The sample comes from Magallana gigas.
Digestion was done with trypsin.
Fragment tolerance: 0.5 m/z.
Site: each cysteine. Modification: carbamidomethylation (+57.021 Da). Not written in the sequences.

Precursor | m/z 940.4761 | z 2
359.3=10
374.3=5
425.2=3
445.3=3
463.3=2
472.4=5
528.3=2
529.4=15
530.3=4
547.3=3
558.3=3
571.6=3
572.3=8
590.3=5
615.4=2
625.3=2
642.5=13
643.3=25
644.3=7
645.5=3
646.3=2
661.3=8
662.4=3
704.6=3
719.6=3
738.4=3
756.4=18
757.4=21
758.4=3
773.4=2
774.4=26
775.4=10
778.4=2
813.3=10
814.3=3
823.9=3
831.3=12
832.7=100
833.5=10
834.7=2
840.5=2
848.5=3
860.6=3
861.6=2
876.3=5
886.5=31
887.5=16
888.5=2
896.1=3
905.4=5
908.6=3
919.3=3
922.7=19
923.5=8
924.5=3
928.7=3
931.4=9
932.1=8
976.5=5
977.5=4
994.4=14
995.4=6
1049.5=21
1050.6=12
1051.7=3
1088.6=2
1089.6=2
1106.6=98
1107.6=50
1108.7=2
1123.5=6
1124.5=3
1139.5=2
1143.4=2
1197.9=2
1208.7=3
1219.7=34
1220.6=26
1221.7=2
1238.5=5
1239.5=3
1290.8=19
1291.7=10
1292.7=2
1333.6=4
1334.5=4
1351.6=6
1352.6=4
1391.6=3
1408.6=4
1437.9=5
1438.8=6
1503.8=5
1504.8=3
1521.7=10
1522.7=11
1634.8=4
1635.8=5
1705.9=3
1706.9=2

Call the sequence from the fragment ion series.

Charge 2+ and m/z 940.4761 put the neutral mass of the precursor at 1878.938 Da.

Reading from the C-terminal end, the y series starts at water plus a proton (19.018):
y? 359.3: +340.3 = a gap of unknown composition
y? 472.4: +113.1 = L/I
y? 529.4: +57.0 = G
y? 642.5: +113.1 = L/I
y? 757.4: +114.9 = D
y? 886.5: +129.1 = E
y? 1049.5: +163.0 = Y
y? 1106.6: +57.1 = G
y? 1219.7: +113.1 = L/I
y? 1290.8: +71.1 = A
y? 1437.9: +147.1 = F
From the final y ion to the whole peptide (MH+): 442.0 = a gap of unknown composition

b ions read from the N-terminal end; the starting point is a proton (1.007):
b? 590.3: +589.3 = a gap of unknown composition
b? 661.3: +71.0 = A
b? 774.4: +113.1 = L/I
b? 831.3: +56.9 = G
b? 994.4: +163.1 = Y
b? 1123.5: +129.1 = E
b? 1238.5: +115.0 = D
b? 1351.6: +113.1 = L/I
b? 1408.6: +57.0 = G
b? 1521.7: +113.1 = L/I
b? 1634.8: +113.1 = L/I
b? 1705.9: +71.1 = A
Delta mass, final b ion to full peptide (MH+ minus water): 156.0 = R

That gives (442.0 Da)FALGYEDLGLLAR; these steps do not settle the rest. L = Leu or Ile.

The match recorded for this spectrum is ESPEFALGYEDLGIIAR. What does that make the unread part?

- ESPE: calculated 442.170, observed 442.0
The whole peptide comes to 1878.936 Da, against 1878.938 measured.

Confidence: 0.99
Peak labels: 359.3 y3, 425.2 b4-H2O, 472.4 y4, 529.4 y5, 530.3 y5 M+1, 572.3 b5-H2O, 590.3 b5, 642.5 y6, 643.3 b6-H2O, 661.3 b6, 662.4 b6 M+1, 756.4 b7-H2O, 757.4 y7, 758.4 y7 M+1, 774.4 b7, 775.4 b7 M+1, 831.3 b8, 832.7 y15^2, 886.5 y8, 887.5 y8 M+1, 931.4 precursor-H2O^2, 976.5 b9-H2O, 977.5 b9-H2O M+1, 994.4 b9, 995.4 b9 M+1, 1049.5 y9, 1050.6 y9 M+1, 1088.6 y10-H2O, 1106.6 y10, 1107.6 y10 M+1, 1123.5 b10, 1124.5 b10 M+1, 1219.7 y11, 1220.6 y11 M+1, 1238.5 b11, 1239.5 b11 M+1, 1290.8 y12, 1291.7 y12 M+1, 1333.6 b12-H2O, 1351.6 b12, 1352.6 b12 M+1, 1408.6 b13, 1437.9 y13, 1503.8 b14-H2O, 1504.8 b14-H2O M+1, 1521.7 b14, 1522.7 b14 M+1, 1634.8 b15, 1705.9 b16, 1706.9 b16 M+1